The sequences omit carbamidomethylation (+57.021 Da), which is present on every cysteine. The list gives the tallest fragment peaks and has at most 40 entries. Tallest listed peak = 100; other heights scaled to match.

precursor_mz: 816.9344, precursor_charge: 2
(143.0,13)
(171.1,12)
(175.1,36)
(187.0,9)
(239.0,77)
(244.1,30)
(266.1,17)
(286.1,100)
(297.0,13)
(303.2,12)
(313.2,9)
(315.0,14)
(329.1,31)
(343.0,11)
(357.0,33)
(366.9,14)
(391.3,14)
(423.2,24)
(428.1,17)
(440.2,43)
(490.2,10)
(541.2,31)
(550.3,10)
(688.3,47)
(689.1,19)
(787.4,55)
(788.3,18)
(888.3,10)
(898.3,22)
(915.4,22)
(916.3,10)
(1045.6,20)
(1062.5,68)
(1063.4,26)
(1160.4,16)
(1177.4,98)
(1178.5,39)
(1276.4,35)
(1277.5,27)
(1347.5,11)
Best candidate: LGDAVDFQVFTHKGV - 0.90
Mods: none; Error: +14.4 ppm; Bond coverage: 12 of 14; Residues whose order the peaks leave open: L1-G2, G14-V15
Assigned peaks: a2 (143.0) | b2 (171.1) | y2 (175.1) | b3 (286.1) | y3 (303.2) | a4 (329.1) | b4 (357.0) | y4-NH3 (423.2) | a5 (428.1) | y4 (440.2) | y5 (541.2) | y6 (688.3) | y7 (787.4) | y7 iso1 (788.3) | y8-NH3 (898.3) | y8 (915.4) | y8 iso1 (916.3) | y9-NH3 (1045.6) | y9 (1062.5) | y9 iso1 (1063.4) | y10-NH3 (1160.4) | y10 (1177.4) | y10 iso1 (1178.5) | y11 (1276.4) | y11 iso1 (1277.5) | y12 (1347.5)

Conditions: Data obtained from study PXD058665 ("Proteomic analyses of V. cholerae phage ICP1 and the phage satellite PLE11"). Species in the dataset: Vibrio cholerae O1 biovar El Tor str. N16961 and Vibrio phage ICP1_2006_E. Conditions of this sample: strain: ICP1_2006_Dha_E deltaCRISPR deltacas2-3; material: purified ICP1 virions; genotype: PLE-negative host; treatment: infection with ICP1_2006_Dha_E deltaCRISPR deltacas2-3 at MOI 2.5. Digestion protease: trypsin. Acquisition: HCD on Orbitrap Fusion Lumos. Fragments were measured at unit resolution, so match them within 0.5 m/z.